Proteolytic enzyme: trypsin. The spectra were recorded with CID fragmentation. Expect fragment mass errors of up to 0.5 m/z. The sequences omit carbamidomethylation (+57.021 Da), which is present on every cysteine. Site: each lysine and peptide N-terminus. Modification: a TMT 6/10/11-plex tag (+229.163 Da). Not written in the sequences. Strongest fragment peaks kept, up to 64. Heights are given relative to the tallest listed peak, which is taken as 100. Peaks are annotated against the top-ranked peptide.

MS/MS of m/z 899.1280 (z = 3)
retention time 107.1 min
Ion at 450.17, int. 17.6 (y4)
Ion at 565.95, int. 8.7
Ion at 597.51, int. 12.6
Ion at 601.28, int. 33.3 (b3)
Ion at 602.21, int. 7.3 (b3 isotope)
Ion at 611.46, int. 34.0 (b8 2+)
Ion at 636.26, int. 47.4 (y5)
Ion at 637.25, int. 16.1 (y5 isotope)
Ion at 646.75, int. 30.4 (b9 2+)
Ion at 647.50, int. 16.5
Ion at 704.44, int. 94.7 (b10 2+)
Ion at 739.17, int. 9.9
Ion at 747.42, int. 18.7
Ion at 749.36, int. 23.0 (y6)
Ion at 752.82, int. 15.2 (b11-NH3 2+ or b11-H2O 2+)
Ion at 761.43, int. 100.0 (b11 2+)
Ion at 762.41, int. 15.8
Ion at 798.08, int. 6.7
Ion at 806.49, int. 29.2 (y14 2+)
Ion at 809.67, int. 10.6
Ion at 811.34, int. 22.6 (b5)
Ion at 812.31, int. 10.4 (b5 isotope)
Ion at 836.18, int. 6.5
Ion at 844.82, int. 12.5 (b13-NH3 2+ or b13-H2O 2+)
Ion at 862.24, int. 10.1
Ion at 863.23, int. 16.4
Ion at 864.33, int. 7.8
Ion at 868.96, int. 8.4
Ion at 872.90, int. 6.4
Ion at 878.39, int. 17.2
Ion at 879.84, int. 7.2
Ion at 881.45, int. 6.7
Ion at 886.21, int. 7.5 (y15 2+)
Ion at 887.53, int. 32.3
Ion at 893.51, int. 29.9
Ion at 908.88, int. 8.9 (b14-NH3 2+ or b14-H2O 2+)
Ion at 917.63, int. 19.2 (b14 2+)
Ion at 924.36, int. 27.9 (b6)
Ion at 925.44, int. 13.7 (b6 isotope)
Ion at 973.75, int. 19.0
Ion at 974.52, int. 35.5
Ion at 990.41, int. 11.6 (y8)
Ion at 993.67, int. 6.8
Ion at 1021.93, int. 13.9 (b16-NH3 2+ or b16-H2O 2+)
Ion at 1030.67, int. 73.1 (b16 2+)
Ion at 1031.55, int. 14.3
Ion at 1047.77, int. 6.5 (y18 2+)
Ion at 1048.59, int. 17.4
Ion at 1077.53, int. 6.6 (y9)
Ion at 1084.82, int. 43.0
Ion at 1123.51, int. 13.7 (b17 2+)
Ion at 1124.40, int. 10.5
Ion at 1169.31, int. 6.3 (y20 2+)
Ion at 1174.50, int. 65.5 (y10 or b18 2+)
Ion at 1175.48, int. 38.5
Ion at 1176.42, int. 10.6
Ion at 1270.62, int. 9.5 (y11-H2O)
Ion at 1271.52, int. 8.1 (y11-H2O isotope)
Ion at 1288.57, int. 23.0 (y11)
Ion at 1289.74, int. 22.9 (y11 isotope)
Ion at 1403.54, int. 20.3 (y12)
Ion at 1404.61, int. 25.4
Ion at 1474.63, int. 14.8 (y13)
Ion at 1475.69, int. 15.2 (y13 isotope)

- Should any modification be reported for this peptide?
  No, none.

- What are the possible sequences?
  ELEPLLCHADNPSQLIWTSSR
How sure: firm, 99%

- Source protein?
  3-keto-steroid reductase/17-beta-hydroxysteroid dehydrogenase 7 (Hsd17b7, O88736), residues 152 to 172.

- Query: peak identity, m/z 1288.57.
  m/z 1288.57, ion y11, the last 11 residues (NPSQLIWTSSR), charge 1+.

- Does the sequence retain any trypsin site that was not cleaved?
  None present.

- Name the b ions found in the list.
  b3, b5, b6, b8, b9, b10, b11, b14, b16 and b17.